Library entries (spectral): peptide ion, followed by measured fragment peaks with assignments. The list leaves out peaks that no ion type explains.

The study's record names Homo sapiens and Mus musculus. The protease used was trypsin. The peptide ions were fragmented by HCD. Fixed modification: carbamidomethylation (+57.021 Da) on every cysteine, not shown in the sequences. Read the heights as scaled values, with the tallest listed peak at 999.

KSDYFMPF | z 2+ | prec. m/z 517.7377
peak(104.053, 165) [immonium M]
peak(120.081, 633) [immonium F]
peak(136.076, 750) [immonium Y]
peak(263.139, 999) [y2+]
peak(279.099, 54) [internal DY]
peak(311.141, 41) [internal YF]
peak(313.151, 53) [b3-H2O+]
peak(331.162, 54) [b3+]
peak(366.131, 54) [internal SDY]
peak(426.167, 59) [internal DYF]
peak(494.222, 37) [b4+]
peak(613.299, 43) [a5+]
peak(641.293, 115) [b5+]
peak(744.339, 55) [a6+]
peak(772.333, 107) [b6+]
Match probability: 0.90

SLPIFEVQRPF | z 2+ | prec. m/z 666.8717
peak(120.081, 952) [immonium F]
peak(173.129, 522) [a2+]
peak(183.113, 104) [b2-H2O+]
peak(183.149, 999) [internal LP-CO]
peak(201.123, 294) [b2+]
peak(211.144, 539) [internal LP]
peak(228.134, 100) [internal VQ]
peak(229.118, 132) [internal EV]
peak(233.165, 179) [internal IF-CO]
peak(261.159, 109) [internal IF]
peak(263.138, 120) [y2+]
peak(298.176, 97) [b3+]
peak(358.212, 85) [internal PIF]
peak(487.257, 95) [internal PIFE]
peak(547.301, 122) [y4+]
peak(566.812, 146) [y9++]
peak(646.367, 188) [y5+]
peak(775.410, 191) [y6+]
peak(922.481, 743) [y7+]
peak(1035.554, 117) [y8+]
peak(1132.617, 164) [y9+]
Match probability: 0.99

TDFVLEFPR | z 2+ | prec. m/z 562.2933
peak(120.081, 999) [immonium F]
peak(175.119, 107) [y1+]
peak(189.087, 155) [a2+]
peak(217.082, 247) [b2+]
peak(219.149, 138) [internal FV-CO]
peak(235.107, 50) [internal DF-CO]
peak(247.143, 63) [internal FV]
peak(255.145, 80) [y2-NH3+]
peak(263.104, 38) [internal DF]
peak(272.171, 47) [y2+]
peak(364.149, 154) [b3+]
peak(419.241, 130) [y3+]
peak(548.283, 150) [y4+]
peak(661.366, 362) [y5+]
peak(760.434, 176) [y6+]
peak(907.503, 142) [y7+]
Match probability: 0.99

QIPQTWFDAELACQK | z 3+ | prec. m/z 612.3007
peak(102.055, 104) [immonium E]
peak(120.081, 746) [immonium F]
peak(129.103, 107) [y1-H2O+]
peak(147.113, 122) [y1+]
peak(159.092, 533) [immonium W]
peak(214.156, 322) [a2+]
peak(242.150, 999) [b2+]
peak(258.145, 148) [y2-NH3+]
peak(275.172, 118) [y2+]
peak(309.156, 188) [internal PQT-H2O]
peak(327.168, 290) [internal PQT]
peak(435.202, 263) [y3+]
peak(506.240, 391) [y4+]
peak(619.324, 308) [y5+]
peak(748.367, 153) [y6+]
peak(819.405, 159) [y7+]
peak(934.425, 177) [y8+]
Match probability: 0.99

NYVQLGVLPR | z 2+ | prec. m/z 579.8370
peak(101.071, 188) [immonium Q]
peak(136.076, 999) [immonium Y]
peak(175.120, 401) [y1+]
peak(250.119, 969) [a2+]
peak(272.171, 230) [y2+]
peak(278.114, 494) [b2+]
peak(377.182, 357) [b3+]
peak(541.346, 594) [y5+]
peak(654.431, 373) [y6+]
peak(782.491, 620) [y7+]
peak(881.559, 597) [y8+]
Match probability: 0.99